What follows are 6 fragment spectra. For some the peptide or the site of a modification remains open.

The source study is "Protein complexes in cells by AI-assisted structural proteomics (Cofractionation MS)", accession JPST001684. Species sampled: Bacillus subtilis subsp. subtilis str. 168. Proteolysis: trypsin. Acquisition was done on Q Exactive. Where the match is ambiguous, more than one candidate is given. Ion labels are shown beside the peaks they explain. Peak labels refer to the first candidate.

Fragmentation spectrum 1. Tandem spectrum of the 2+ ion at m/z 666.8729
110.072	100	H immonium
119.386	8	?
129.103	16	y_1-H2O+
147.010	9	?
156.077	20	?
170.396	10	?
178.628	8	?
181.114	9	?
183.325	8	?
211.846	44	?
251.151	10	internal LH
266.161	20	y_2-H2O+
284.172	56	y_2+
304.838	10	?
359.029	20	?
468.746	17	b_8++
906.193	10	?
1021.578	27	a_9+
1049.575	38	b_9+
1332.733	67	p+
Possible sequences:
1. SLREEALHLHK (prob. 60%)

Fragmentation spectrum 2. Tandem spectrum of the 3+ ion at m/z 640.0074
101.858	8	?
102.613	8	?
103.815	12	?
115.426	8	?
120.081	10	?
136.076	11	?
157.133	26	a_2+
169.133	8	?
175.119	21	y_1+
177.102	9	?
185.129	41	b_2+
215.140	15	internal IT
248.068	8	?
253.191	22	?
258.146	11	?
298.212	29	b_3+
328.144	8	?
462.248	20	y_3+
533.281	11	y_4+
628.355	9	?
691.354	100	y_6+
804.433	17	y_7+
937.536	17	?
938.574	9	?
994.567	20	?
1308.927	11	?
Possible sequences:
1. IALITGASSQGDIGTAIC[+71.0371]R (prob. 90%)
Protein: Uncharacterized oxidoreductase YjdA (yjdA, O31642)
Location: 8-26

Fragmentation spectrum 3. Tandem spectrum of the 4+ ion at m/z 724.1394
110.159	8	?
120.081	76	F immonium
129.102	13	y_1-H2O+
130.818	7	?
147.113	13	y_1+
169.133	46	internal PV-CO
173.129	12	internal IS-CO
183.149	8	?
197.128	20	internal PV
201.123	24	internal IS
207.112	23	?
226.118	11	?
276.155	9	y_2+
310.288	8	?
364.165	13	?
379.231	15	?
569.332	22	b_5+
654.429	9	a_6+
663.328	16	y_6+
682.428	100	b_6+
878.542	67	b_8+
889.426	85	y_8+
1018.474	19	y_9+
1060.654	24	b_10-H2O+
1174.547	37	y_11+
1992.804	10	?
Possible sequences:
1. LRGEILPVISLFSFFGVEPEGSKDEK (prob. 90%)
Calculated mass: 2892.5273 Da
Precursor mass error: +0.4 ppm
Protein: Chemotaxis protein CheV (cheV, P37599)
Location: 61-86

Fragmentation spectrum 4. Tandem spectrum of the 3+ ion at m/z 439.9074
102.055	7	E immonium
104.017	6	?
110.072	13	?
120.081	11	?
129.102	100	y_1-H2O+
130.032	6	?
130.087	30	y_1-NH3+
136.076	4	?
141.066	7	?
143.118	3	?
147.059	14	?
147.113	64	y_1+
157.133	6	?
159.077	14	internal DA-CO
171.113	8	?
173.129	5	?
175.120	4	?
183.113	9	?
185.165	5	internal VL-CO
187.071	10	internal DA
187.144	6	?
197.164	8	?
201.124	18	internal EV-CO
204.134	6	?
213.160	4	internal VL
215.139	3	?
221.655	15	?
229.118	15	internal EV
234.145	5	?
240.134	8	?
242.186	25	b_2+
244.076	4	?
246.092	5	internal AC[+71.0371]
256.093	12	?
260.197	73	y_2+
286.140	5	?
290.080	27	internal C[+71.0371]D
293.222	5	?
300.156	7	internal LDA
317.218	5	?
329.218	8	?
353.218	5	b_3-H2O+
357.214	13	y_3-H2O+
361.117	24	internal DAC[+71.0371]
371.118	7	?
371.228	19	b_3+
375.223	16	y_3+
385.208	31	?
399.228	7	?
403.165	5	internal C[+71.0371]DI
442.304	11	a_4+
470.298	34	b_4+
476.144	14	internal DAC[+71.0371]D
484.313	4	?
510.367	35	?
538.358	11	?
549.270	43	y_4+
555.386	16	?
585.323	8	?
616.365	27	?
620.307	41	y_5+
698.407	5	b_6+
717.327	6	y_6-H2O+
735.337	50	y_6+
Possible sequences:
1. LKEVLDAC[+71.0371]DIK (prob. 90%)
Protein: Malonyl CoA-acyl carrier protein transacylase (fabD, P71019)
Location: 212-222

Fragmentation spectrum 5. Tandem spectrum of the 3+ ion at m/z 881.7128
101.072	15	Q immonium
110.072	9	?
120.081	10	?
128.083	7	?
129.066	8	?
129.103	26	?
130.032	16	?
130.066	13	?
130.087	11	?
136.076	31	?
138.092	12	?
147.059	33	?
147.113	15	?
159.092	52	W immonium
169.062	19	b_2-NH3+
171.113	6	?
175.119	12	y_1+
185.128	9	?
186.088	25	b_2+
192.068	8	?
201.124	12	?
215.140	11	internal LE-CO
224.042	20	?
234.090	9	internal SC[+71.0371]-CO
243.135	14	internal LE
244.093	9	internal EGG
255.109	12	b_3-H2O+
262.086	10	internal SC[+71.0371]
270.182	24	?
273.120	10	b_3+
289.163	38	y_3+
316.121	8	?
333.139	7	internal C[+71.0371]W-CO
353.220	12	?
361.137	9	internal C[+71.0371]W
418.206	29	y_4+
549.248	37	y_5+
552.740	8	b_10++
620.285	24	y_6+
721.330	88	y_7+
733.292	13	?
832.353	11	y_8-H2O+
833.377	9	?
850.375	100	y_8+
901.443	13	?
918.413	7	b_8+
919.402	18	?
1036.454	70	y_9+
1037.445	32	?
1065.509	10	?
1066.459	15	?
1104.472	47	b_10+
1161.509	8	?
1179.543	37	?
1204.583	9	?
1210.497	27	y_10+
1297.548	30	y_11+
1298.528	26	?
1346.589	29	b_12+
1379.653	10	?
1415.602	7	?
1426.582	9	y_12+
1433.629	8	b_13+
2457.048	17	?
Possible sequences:
1. GQSVC[+71.0371]RSEADLESC[+71.0371]WETAMEGGR (prob. 90%)
Protein: Formate-dependent phosphoribosylglycinamide formyltransferase (purT, P39771)
Location: 156-178

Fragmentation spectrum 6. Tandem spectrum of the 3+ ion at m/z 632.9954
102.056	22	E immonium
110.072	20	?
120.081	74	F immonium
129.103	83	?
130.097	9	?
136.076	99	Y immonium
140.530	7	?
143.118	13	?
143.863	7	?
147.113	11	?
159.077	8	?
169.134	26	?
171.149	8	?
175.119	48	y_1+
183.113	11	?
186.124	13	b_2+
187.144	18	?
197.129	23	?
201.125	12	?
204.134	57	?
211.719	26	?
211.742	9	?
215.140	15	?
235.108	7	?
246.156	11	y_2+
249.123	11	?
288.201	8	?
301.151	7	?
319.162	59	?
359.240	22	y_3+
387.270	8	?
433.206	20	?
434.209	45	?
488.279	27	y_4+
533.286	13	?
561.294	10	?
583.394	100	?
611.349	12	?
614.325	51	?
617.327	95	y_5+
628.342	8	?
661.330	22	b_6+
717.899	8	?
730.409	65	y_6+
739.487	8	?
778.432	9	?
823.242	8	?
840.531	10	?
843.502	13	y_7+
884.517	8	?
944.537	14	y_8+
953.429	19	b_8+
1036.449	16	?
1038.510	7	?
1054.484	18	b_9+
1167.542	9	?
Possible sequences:
1. KGFDVNYETLIEEIAR (prob. 99%)
Calculated mass: 1895.9629 Da
Precursor mass error: +0.8 ppm
Protein: Cytidylate kinase (cmk, P38493)
Location: 164-179